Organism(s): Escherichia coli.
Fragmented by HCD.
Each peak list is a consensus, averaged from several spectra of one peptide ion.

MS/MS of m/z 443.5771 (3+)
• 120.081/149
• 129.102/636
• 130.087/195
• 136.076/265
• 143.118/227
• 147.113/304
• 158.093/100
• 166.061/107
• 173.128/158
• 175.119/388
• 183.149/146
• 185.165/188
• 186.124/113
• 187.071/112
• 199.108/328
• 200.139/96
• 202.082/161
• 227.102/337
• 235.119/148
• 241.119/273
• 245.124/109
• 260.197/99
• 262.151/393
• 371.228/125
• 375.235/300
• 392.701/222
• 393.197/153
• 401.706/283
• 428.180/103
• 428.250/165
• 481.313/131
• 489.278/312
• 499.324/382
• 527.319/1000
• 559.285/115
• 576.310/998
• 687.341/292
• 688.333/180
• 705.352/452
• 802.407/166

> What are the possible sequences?
KIEGVPESNISR [near certain]

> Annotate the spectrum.
158.093 y(1)-NH3
175.119 y(1)
187.071 internal EG
199.108 internal PE-CO
202.082 internal SN
227.102 internal PE
245.124 y(2)-NH3
262.151 y(2)
371.228 b(3)
375.235 y(3)
392.701 y(7)-H2O²⁺
393.197 y(7)-NH3²⁺
401.706 y(7)²⁺
428.180 internal PESN
428.250 b(4)
489.278 y(4)
499.324 a(5)
527.319 b(5)
559.285 y(5)-NH3
576.310 y(5)
687.341 y(6)-H2O
688.333 y(6)-H2O+i
705.352 y(6)
802.407 y(7)

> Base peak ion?
The ion b(5) accounts for m/z 527.319: the first 5 residues (KIEGV), charge 1+.

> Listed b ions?
b3, b4 and b5.

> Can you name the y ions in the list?
y1, y2, y3, y4, y5, y6 and y7.

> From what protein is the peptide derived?
Periplasmic oligopeptide-binding protein OppA (oppA, P23843), residues 56 to 67.